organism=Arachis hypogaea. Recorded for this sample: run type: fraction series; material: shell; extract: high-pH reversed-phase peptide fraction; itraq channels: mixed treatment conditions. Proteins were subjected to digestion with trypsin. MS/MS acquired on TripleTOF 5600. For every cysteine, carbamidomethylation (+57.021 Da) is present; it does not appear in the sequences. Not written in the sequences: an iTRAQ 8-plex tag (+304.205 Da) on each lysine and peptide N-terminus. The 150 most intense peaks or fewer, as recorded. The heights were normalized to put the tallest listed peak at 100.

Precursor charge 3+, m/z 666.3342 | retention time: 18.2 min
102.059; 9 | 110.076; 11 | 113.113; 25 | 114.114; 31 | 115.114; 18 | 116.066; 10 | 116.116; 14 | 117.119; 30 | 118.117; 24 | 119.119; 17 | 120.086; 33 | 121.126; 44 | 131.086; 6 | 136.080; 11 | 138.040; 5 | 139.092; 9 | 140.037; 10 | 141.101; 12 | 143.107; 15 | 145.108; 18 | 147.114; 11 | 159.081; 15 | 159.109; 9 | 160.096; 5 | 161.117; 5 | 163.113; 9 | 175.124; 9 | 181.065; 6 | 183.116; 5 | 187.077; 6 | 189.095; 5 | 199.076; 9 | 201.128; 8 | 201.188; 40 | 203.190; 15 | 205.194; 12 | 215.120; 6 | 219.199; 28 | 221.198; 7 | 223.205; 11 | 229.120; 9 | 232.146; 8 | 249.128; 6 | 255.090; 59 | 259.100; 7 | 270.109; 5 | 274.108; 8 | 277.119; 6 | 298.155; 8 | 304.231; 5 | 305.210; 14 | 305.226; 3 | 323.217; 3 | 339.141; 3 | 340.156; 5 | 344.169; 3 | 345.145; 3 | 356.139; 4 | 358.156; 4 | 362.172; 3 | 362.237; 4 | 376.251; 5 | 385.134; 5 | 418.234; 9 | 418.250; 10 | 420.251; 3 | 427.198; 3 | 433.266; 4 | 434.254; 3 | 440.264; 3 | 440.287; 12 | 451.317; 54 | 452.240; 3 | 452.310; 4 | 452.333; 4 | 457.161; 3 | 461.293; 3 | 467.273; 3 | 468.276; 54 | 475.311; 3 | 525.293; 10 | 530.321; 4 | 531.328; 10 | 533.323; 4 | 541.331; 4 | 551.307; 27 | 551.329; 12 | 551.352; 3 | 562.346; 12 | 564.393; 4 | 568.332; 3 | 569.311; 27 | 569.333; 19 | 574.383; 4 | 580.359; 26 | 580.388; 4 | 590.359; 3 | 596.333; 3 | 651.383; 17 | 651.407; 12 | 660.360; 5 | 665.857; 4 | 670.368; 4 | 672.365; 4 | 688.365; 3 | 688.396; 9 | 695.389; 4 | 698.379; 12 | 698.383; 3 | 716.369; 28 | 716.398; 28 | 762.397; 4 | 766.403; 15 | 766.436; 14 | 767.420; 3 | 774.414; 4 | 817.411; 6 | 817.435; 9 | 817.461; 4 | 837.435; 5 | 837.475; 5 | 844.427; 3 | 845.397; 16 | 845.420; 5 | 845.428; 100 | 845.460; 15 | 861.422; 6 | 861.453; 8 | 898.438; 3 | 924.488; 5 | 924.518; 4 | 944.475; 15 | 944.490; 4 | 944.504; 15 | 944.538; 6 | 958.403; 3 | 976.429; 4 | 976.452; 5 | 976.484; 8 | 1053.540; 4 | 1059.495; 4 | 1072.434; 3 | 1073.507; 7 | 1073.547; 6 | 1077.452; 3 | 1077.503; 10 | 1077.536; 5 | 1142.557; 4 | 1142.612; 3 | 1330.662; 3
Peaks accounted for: [(845.428, "b4"), (451.317, "y1"), (468.276, "b1"), (114.114, "tag reporter"), (117.119, "tag reporter"), (716.398, "b3"), (551.307, "b2-H2O"), (580.359, "y2"), (113.113, "tag reporter"), (118.117, "tag reporter"), (569.333, "b2"), (115.114, "tag reporter"), (119.119, "tag reporter"), (944.504, "b5"), (116.116, "tag reporter"), (305.210, "tag ion"), (766.436, "y4"), (562.346, "y2-H2O"), (698.379, "b3-H2O"), (440.287, "a1"), (651.407, "y3"), (688.396, "a3"), (817.435, "a4"), (1073.547, "b6"), (837.475, "y5"), (924.488, "y6"), (1142.557, "b7-H2O"), (1053.540, "y7"), (541.331, "a2")]
Proposed sequence: YTFEVESADAEK, 0.99
Modified residues: only the fixed ones
Calculated mass: 1996.0251 Da
Precursor error: -22.2 ppm
Share of listed intensity explained: 38%
Cleavages seen: 11 of 11